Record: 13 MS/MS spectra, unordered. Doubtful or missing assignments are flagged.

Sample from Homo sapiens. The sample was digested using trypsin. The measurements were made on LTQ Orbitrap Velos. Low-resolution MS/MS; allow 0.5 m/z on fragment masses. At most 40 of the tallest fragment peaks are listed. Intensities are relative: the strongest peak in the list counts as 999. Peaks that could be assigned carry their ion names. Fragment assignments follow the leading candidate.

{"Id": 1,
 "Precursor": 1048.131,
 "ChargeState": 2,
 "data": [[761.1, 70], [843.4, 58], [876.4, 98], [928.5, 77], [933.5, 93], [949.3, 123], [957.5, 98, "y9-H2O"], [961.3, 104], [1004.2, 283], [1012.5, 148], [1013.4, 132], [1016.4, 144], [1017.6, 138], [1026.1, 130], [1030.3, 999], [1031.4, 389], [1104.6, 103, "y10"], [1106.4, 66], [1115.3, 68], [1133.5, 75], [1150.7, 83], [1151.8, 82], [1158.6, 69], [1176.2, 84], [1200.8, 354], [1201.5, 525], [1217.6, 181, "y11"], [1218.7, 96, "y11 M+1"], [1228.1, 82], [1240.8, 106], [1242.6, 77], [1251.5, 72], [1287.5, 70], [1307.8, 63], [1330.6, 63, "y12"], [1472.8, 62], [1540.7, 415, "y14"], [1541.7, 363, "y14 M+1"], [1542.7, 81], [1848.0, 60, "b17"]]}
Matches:
1. LSILQPLILETLDALVDPK(+4.03) [0.65]

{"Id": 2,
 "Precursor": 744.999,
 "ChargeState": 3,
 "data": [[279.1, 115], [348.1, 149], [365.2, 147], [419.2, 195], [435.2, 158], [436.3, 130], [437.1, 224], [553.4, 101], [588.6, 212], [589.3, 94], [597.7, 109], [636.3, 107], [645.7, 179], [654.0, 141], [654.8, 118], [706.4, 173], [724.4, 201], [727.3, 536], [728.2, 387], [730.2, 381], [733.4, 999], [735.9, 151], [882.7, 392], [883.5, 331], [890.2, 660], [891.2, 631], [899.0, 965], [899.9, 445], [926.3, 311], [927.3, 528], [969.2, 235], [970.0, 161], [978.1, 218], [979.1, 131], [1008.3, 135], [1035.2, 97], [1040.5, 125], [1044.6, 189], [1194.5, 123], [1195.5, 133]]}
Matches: no confident match

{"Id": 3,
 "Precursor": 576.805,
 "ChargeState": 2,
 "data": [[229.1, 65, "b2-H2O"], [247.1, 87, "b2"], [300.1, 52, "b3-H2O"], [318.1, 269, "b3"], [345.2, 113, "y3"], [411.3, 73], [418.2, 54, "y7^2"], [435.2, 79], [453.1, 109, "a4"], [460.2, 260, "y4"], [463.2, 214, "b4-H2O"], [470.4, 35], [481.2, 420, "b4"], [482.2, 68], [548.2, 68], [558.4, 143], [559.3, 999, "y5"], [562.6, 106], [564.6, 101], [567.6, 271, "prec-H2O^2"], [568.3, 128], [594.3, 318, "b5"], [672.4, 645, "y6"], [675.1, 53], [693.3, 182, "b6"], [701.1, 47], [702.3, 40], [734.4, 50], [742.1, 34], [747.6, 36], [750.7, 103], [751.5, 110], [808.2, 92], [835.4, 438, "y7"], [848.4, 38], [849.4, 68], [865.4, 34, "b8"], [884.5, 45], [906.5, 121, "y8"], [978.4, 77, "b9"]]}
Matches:
1. (+42.01)-FGAYIVDGLR [0.85]

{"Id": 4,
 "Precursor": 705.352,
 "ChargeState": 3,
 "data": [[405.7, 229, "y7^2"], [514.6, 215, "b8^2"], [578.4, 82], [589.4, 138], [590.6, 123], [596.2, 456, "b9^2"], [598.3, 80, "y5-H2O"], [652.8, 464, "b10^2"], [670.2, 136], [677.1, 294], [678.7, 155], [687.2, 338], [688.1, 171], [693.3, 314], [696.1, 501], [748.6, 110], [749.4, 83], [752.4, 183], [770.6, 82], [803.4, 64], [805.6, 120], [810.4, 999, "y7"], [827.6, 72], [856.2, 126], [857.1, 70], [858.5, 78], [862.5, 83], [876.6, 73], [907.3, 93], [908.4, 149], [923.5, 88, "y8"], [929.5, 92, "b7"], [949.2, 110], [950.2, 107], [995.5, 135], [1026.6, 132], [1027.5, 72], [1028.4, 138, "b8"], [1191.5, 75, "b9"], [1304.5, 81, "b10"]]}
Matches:
1. (+42.01)-EC(+57.02)C(+57.02)QPVLVYIPPQAELR [0.25]

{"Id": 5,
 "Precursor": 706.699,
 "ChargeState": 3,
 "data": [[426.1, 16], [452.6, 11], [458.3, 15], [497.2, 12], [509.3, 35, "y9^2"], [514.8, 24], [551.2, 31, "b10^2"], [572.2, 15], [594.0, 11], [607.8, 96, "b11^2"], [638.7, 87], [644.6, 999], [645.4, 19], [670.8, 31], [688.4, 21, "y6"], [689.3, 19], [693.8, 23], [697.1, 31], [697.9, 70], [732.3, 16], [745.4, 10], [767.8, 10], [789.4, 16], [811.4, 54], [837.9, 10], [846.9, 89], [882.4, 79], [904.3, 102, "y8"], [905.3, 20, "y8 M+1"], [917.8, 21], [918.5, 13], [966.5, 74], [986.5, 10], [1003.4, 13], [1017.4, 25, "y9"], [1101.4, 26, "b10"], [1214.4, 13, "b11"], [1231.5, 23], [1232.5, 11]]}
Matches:
1. AEGGELM(+57.02)SRLLSENADLKK [0.30]

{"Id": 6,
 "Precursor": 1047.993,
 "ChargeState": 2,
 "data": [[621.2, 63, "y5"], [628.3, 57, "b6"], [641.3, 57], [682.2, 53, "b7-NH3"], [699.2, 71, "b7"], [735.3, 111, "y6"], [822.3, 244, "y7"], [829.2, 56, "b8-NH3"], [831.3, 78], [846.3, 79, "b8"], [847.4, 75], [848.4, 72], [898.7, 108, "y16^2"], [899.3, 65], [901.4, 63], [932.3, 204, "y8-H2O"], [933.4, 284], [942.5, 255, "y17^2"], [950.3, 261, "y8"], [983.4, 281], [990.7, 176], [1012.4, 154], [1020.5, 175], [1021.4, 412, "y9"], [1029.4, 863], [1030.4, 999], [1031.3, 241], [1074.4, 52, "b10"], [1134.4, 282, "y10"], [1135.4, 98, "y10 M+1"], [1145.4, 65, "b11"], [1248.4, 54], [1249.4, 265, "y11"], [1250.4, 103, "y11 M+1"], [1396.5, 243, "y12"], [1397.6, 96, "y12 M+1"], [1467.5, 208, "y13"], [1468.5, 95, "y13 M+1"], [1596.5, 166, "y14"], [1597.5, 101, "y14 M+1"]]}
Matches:
1. NPSTVEAFDLAQSNSEHSR(+6.02) [0.99]

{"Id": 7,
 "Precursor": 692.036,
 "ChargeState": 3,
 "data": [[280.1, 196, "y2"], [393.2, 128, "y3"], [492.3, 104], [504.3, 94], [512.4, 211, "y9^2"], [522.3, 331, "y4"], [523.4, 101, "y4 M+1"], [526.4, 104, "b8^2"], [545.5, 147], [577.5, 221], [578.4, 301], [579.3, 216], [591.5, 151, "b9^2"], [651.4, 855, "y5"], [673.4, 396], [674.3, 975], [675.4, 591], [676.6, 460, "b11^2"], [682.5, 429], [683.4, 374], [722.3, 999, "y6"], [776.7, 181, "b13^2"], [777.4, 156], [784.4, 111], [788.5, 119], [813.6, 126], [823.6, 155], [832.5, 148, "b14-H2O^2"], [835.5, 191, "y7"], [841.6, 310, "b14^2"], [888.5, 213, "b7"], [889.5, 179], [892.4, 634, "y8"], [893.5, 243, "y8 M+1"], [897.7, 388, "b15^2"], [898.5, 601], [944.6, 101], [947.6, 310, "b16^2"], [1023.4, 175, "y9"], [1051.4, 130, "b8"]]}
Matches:
1. TK(+4.03)YSLQYYMGLAEELVR(+6.02) [0.99]

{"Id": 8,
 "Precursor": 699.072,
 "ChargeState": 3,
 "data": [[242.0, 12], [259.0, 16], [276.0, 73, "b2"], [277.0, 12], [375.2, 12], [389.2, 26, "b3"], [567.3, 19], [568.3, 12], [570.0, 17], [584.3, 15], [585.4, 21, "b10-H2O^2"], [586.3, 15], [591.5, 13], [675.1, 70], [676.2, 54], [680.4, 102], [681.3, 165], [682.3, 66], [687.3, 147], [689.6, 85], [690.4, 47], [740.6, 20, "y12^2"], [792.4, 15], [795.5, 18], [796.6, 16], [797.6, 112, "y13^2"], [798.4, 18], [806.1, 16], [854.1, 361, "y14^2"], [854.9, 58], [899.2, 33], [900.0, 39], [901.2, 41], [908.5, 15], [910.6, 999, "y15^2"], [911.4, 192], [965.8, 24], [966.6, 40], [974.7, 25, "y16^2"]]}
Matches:
1. FQILNDEIITILDK(+8.01)YLK(+8.01) [0.99]

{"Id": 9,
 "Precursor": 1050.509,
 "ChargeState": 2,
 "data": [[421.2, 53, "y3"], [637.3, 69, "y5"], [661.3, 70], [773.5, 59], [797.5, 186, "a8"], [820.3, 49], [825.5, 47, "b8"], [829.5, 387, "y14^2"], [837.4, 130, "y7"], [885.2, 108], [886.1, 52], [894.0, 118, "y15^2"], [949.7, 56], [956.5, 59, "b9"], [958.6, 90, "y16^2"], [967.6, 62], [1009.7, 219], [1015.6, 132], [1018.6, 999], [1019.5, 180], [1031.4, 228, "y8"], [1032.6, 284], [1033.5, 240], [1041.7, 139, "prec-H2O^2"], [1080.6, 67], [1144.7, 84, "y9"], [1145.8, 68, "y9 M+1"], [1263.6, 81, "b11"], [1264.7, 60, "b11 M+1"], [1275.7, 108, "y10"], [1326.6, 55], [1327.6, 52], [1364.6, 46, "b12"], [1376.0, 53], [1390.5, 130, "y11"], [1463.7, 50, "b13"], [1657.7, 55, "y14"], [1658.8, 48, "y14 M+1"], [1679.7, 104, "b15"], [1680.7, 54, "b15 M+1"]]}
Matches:
1. ALEEPAVDMLH(+57.02)TVTDM(+15.99)VR [0.90]

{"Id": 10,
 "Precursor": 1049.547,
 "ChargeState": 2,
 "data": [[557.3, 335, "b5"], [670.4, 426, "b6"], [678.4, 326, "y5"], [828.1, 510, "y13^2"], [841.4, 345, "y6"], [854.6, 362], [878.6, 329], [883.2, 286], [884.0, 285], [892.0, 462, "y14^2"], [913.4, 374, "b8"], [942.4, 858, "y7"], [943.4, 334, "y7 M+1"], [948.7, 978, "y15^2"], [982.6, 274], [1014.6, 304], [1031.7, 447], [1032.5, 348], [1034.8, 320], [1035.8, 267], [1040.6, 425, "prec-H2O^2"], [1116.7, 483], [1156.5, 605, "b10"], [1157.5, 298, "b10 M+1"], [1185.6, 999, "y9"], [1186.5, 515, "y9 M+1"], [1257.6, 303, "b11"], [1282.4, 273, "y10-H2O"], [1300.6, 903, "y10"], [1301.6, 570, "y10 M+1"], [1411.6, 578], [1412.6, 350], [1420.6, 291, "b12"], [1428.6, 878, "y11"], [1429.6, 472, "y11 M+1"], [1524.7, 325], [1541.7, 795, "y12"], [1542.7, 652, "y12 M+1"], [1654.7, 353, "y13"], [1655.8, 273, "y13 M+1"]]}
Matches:
1. AMLQLLQDKDTYSW(+31.99)LLK [0.85]

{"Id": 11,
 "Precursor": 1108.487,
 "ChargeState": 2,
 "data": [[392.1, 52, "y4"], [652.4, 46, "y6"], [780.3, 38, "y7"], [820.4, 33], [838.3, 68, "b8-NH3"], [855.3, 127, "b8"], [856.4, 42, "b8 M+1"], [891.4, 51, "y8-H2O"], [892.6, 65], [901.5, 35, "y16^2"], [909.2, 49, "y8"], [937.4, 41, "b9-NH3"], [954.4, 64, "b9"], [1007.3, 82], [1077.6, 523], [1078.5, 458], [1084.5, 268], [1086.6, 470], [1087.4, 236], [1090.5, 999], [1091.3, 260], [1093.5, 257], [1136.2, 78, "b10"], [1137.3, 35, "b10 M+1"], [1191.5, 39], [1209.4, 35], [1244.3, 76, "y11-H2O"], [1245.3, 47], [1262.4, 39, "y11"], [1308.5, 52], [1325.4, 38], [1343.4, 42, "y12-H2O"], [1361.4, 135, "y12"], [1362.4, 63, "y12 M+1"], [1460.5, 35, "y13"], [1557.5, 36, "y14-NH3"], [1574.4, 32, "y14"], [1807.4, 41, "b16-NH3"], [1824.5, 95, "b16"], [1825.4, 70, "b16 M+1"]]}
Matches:
1. LGEDNINVVEGNEQFISASK and an iron(III) ion in place of three protons (+52.911 Da), position not fixed by the fragments [0.90]

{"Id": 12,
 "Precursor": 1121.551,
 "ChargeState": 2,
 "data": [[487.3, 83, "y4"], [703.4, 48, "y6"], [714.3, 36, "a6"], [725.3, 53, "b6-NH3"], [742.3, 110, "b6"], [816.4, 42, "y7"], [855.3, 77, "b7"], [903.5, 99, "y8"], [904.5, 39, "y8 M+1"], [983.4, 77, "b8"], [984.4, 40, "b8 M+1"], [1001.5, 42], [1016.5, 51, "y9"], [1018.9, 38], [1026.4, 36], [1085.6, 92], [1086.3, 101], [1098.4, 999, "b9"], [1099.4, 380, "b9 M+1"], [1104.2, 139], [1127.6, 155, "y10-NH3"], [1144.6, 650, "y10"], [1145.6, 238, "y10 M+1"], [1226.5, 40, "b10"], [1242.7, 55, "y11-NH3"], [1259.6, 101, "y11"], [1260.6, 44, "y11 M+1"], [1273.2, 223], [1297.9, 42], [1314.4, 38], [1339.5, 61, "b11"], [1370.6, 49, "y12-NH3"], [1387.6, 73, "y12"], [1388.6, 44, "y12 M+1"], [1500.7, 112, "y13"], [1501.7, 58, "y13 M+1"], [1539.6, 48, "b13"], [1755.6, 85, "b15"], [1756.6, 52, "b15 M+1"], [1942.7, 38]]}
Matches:
1. C(+57.02)RGQ(-17.03)QEIQDQLSLSEALQR [0.35]
2. C(+57.02)RGQQ(-17.03)EIQDQLSLSEALQR [0.35]
The fragments leave the site open.

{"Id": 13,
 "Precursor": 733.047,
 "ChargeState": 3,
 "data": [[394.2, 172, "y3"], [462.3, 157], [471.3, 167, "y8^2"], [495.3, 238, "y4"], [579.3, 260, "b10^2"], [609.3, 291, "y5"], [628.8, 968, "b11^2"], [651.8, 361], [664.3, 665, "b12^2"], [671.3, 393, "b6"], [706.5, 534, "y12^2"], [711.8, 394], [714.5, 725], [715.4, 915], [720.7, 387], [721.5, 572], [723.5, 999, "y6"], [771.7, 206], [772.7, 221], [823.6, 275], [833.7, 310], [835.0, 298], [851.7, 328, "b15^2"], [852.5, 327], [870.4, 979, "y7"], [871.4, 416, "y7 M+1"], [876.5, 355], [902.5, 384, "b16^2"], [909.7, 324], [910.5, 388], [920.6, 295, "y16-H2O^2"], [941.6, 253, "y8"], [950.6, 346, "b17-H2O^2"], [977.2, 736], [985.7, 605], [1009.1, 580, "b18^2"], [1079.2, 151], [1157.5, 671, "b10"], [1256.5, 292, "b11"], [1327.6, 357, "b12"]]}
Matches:
1. LLLEAMDELEVAFNNTNVR(+6.02) [0.99]